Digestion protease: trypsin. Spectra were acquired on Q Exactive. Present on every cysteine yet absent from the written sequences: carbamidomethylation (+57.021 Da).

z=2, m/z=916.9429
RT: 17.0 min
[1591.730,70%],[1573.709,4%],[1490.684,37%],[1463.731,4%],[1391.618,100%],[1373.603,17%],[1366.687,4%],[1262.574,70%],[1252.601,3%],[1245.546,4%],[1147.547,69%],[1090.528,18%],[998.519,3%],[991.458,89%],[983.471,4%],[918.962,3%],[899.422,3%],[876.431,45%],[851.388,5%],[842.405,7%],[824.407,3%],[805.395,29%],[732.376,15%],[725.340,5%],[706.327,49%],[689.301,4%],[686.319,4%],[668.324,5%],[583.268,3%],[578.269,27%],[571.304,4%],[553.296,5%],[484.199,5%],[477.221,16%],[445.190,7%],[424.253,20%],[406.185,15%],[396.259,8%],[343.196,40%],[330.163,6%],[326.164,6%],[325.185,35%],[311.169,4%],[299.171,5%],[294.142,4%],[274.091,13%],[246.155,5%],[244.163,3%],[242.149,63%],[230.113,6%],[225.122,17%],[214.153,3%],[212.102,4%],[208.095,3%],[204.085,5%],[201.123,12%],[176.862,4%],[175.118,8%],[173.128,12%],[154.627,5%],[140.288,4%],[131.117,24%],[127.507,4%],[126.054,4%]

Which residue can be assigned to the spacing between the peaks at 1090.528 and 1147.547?
The difference is 57.019, which corresponds to glycine (G), residue mass 57.021.

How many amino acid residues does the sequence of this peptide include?
The peptide has 17 residues.

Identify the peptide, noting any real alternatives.
LQTVEDGVDAVQTACAR
Confidence: very high, 99%

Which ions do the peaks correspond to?
1391.618: y13 | 991.458: y9 | 1262.574: y12 | 1591.730: y15 | 1147.547: y11 | 242.149: b2 | 706.327: y6 | 876.431: y8 | 343.196: b3 | 1490.684: y14 | 325.185: b3-H2O | 805.395: y7 | 578.269: y5 | 424.253: b4-H2O | 1090.528: y10 | 1373.603: y13-H2O | 225.122: b2-NH3 | 477.221: y4 | 406.185: y3 | 173.128: TV-CO internal | 201.123: TV internal | 175.118: y1 | 445.190: TVED internal | 330.163: TVE internal | 230.113: QT internal | 246.155: y2 | 851.388: y16-H2O 2+ | 299.171: AVQ internal | 668.324: b6-H2O | 553.296: b5-H2O | 725.340: b7-H2O | 689.301: y6-NH3 | 212.102: QT-H2O internal | 1573.709: y15-H2O | 571.304: b5 | 1245.546: y12-NH3 | 214.153: a2 | 824.407: b8-H2O

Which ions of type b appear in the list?
b2, b3 and b5.